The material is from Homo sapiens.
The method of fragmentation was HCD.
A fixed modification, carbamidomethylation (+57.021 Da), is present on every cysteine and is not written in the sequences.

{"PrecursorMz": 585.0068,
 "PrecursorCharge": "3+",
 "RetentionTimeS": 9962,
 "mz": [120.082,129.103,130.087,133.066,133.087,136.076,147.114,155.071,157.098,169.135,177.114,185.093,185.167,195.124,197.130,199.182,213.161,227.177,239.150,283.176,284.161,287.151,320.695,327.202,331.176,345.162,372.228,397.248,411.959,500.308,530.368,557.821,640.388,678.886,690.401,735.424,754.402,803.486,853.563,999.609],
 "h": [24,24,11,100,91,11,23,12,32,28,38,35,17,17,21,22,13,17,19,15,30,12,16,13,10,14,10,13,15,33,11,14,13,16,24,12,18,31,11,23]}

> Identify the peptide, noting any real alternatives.
SPVLLEDPVLCALAKK - 0.99

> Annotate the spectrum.
147.114 is y1; 530.368 is y5; 690.401 is y6; 803.486 is y7; 999.609 is y9; 500.308 is y9++; 557.821 is y10++; 678.886 is y12++; 735.424 is y13++; 185.093 is b2; 284.161 is b3; 397.248 is b4; 754.402 is b7; 129.103 is y1-H2O; 130.087 is y1-NH3; 157.098 is a2; 345.162 is int. LCA

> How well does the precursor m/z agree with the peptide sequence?
By calculation the m/z is 585.0025, which means an error of +7.4 ppm.